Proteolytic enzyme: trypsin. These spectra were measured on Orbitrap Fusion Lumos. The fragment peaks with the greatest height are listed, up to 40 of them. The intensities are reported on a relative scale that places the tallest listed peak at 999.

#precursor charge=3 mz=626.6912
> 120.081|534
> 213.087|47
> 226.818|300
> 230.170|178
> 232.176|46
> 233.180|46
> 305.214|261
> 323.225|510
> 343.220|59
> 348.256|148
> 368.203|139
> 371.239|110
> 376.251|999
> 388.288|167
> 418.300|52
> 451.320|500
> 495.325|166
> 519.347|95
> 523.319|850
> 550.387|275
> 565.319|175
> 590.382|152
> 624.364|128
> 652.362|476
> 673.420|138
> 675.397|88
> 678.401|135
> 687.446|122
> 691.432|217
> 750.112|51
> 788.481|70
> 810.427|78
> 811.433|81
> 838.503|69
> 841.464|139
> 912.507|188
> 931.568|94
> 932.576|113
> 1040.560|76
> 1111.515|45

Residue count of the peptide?
The peptide is 14 residues long.

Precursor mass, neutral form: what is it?
Result 1877.052 Da; calc: (m/z − 1.00728) × 3.

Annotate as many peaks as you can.
| m/z | ion |
|---|---|
| 371.239 | y3+ +PVR |
| 565.319 | y5+ +GH |
| 678.401 | y6+ +L |
| 841.464 | y7+ +Y |
| 912.507 | y8+ +A |
| 1040.560 | y9+ +Q |
| 519.347 | b2+ +(+304.21)-TI |
| 590.382 | b3+ +A |
| 691.432 | b4+ +T |
| 838.503 | b5+ +F |
| 673.420 | b4-H2O+ |
| 120.081 | F immonium |
| 305.214 | whole tag |

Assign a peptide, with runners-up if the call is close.
(+304.21)-TIATFQAYLGHPVR
Certainty: 99%
Not ruled out: nothing close

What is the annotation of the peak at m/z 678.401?
Identity of m/z 678.401: y6+ - the last 6 residues (LGHPVR), charge 1+.